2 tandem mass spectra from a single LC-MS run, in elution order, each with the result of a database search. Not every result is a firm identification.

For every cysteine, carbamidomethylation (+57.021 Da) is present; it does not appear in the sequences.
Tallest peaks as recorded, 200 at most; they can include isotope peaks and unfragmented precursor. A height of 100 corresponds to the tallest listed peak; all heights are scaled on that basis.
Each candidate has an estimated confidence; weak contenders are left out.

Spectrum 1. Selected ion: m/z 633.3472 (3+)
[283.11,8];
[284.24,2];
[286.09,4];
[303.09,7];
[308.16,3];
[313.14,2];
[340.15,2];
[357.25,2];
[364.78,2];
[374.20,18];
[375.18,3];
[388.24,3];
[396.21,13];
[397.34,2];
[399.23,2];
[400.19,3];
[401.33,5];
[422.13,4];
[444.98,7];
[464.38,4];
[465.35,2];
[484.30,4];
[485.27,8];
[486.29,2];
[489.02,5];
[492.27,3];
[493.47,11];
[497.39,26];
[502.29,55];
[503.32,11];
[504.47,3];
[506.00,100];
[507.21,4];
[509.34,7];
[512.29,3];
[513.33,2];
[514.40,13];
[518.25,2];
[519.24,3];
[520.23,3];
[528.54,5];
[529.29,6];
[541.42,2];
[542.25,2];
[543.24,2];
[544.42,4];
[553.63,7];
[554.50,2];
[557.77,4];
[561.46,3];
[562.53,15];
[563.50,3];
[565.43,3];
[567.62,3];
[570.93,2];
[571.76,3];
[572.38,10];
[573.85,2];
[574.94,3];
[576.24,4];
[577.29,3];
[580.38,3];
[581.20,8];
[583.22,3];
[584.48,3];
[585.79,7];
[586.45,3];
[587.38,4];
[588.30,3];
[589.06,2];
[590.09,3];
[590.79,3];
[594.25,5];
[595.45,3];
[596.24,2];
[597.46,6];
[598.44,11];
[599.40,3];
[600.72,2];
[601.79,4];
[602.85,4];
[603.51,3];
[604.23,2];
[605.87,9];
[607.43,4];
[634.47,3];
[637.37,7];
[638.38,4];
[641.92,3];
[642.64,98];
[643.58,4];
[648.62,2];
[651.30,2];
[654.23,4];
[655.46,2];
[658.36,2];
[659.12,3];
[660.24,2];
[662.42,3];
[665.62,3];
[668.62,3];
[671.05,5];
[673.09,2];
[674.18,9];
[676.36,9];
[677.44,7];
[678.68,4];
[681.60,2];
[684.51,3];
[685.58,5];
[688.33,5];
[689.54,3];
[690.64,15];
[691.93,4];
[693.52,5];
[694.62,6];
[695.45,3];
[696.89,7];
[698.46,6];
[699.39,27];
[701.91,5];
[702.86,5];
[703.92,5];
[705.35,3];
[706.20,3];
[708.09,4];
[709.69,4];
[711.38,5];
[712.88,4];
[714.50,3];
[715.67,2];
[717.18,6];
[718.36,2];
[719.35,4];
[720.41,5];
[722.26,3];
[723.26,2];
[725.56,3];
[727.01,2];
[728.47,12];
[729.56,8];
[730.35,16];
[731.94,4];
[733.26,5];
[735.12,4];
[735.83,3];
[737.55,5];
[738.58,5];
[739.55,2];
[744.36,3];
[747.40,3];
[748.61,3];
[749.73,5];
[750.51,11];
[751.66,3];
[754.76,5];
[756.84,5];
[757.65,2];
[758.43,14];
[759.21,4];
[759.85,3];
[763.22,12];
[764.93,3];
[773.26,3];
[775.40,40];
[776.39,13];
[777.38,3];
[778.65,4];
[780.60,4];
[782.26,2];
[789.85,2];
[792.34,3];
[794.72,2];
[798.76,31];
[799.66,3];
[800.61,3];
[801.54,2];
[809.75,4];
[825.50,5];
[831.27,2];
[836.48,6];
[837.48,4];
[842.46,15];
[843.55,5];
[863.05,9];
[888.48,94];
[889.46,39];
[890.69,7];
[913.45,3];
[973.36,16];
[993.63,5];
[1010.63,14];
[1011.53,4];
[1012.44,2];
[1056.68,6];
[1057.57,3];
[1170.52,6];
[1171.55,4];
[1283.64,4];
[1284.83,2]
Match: unassigned
Measured neutral mass: 1897.020 Da

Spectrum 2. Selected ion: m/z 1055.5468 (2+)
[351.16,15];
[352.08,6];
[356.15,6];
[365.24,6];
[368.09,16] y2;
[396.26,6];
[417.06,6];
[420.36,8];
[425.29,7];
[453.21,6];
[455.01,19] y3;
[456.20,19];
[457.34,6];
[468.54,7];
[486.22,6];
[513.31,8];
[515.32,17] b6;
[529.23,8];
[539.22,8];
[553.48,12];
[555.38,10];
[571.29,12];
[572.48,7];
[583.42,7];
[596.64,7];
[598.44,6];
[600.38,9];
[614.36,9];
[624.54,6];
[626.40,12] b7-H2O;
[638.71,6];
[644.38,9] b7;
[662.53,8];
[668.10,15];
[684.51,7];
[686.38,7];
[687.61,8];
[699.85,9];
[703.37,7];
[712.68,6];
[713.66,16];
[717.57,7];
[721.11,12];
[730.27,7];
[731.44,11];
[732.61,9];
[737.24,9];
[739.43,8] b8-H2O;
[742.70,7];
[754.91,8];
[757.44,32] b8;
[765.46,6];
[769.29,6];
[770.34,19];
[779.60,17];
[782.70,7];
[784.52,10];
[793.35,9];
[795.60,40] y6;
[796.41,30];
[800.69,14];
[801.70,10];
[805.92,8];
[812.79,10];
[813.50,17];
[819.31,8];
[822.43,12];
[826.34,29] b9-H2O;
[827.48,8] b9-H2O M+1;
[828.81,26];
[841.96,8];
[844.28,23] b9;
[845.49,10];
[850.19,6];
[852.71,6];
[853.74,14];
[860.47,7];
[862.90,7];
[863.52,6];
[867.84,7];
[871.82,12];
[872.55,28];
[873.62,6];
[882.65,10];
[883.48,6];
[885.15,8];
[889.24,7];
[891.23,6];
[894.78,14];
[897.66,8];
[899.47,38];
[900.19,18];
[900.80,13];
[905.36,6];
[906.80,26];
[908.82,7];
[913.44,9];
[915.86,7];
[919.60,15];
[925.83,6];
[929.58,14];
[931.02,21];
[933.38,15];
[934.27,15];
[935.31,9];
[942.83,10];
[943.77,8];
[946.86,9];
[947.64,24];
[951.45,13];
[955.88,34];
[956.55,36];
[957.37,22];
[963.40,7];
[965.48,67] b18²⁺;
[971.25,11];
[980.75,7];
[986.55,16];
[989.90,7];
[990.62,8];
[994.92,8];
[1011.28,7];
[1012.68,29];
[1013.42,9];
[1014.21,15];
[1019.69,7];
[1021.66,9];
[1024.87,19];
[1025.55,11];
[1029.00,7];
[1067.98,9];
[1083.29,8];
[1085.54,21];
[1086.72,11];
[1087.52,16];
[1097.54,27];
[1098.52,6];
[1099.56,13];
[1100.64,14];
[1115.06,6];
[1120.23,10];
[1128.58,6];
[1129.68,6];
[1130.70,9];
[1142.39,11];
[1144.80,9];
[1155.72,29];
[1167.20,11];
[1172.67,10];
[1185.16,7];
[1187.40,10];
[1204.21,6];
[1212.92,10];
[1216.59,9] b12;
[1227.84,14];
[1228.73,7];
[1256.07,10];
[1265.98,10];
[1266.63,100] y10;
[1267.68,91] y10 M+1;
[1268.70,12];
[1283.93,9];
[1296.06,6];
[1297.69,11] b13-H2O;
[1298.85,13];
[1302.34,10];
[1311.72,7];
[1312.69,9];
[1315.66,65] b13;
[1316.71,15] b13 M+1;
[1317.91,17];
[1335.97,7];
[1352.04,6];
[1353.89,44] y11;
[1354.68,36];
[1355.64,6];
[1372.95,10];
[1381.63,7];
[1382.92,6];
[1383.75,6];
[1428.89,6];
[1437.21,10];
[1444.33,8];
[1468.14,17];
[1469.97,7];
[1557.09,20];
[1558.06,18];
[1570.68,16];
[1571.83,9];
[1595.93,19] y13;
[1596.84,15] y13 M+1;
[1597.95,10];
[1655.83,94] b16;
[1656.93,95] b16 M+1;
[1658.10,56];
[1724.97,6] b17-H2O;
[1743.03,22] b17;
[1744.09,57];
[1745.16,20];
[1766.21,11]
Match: DASAGIQ(deam)LSPQFVKLVSWY (95%)
Formula: C99H148N22O29 | Share of listed intensity explained: 30% | Cleavages seen: 9 of 18 | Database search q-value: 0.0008 | Measured neutral mass: 2109.079 Da | Order not fixed by the main ion series: D1-I6, P10-F12, K14-V16

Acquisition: The sample was sourced from Schizosaccharomyces pombe OY26. Sample conditions: strain: oy26; material: whole cell lysate; extract: in-gel digest with AspN. Peptides were generated by digestion with Asp-N. MS2 spectra: CID, acquired on LTQ Orbitrap Elite. Expect fragment mass errors of up to 0.5 m/z.